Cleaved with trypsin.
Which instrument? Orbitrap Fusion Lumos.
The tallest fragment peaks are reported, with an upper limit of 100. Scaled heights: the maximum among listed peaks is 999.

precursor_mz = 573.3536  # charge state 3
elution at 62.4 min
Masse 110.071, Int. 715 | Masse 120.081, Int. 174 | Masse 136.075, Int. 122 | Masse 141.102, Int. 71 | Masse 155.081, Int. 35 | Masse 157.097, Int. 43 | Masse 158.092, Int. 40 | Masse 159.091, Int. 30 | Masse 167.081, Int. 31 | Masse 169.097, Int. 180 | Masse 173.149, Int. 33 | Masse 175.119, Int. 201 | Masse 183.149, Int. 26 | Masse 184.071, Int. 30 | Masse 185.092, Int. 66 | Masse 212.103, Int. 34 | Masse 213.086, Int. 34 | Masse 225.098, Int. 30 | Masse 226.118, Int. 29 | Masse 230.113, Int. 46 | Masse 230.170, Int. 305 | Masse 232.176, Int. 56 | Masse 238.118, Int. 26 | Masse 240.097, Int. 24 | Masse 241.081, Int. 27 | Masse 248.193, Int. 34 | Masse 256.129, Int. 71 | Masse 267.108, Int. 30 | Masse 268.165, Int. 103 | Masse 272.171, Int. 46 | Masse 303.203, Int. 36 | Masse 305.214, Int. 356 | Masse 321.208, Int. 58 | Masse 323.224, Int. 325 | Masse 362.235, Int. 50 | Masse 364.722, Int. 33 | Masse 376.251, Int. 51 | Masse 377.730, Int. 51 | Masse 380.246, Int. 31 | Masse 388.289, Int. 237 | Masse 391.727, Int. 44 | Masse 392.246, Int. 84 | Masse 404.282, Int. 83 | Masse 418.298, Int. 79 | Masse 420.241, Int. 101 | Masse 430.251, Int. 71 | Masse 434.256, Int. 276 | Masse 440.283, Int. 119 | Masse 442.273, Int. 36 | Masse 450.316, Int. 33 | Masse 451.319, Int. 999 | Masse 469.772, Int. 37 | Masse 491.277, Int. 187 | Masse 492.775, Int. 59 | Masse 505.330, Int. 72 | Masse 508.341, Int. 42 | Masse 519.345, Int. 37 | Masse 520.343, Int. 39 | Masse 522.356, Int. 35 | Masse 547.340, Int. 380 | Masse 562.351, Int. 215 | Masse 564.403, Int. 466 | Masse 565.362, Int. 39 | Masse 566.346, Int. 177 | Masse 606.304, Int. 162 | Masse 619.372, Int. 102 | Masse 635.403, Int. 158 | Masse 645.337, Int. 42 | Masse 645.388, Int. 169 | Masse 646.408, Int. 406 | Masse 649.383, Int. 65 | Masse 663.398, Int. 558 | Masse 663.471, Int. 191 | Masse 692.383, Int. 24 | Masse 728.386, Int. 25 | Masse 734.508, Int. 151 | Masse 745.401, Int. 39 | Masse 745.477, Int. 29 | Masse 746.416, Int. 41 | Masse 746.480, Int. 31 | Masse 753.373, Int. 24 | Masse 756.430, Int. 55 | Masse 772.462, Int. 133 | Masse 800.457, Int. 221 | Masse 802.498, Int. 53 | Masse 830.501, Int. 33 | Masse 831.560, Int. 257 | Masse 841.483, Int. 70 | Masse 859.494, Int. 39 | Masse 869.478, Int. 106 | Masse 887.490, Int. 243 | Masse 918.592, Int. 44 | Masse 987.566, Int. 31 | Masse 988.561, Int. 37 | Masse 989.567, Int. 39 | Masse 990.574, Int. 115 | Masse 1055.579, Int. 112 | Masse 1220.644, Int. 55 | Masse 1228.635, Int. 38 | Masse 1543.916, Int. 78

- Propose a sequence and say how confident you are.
  [+304.2071]-SLGTHSPAVLK[+304.2071]
Match probability: 0.99

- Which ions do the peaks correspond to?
  451.319 → y1+
564.403 → y2+
663.471 → y3+
734.508 → y4+
831.560 → y5+
918.592 → y6+
392.246 → b1+
505.330 → b2+
562.351 → b3+
663.398 → b4+
800.457 → b5+
887.490 → b6+
492.775 → b7++
1055.579 → b8+
645.388 → b4-H2O+
391.727 → b5-H2O++
869.478 → b6-H2O+
635.403 → a4+
772.462 → a5+
859.494 → a6+
141.102 → internal-PA-CO
157.097 → internal-SP-CO
167.081 → internal-SP-H2O
169.097 → internal-PA
185.092 → internal-SP
225.098 → internal-HS
238.118 → internal-SPA-H2O
256.129 → internal-SPA
268.165 → internal-PAV
110.071 → imm. H
305.214 → whole tag

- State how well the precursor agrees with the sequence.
  Using the theoretical m/z of 573.3534, one obtains an error of +0.4 ppm.

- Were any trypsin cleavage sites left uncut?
  None present.

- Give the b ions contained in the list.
  b1, b2, b3, b4, b5, b6, b7 and b8.